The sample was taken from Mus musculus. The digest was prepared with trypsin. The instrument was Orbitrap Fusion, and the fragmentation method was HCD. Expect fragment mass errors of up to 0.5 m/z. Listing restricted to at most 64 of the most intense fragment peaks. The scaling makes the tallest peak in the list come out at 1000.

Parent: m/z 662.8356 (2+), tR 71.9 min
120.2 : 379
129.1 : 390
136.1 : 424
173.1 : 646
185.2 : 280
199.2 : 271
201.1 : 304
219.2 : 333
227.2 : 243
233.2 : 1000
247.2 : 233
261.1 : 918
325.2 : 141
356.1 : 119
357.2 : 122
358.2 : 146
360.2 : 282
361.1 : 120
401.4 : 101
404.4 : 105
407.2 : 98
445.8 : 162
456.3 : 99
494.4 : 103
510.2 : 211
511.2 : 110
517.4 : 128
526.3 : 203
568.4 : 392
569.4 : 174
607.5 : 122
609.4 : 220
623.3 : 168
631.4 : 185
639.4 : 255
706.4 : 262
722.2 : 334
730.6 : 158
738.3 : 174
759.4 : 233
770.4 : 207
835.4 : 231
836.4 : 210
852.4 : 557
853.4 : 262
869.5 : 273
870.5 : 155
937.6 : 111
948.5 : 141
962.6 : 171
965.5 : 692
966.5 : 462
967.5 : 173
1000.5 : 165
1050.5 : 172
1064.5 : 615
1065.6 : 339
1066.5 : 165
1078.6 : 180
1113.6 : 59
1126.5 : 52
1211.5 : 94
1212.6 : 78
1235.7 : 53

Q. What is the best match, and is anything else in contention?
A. LFVINEVCEMK
Match confidence: 0.99

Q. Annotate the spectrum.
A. 120.2 -> imm. F, 129.1 -> y1-H2O, 233.2 -> a2, 261.1 -> b2, 360.2 -> b3, 407.2 -> y3, 510.2 -> y4, 609.4 -> y5, 738.3 -> y6, 835.4 -> y7-NH3, 852.4 -> y7, 853.4 -> y7 13C, 965.5 -> y8, 966.5 -> y8 13C, 1064.5 -> y9, 1065.6 -> y9 13C, 1211.5 -> y10, 1212.6 -> y10 13C

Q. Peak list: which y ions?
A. y3, y4, y5, y6, y7, y8, y9 and y10.

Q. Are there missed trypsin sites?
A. None were missed.

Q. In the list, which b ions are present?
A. b2 and b3.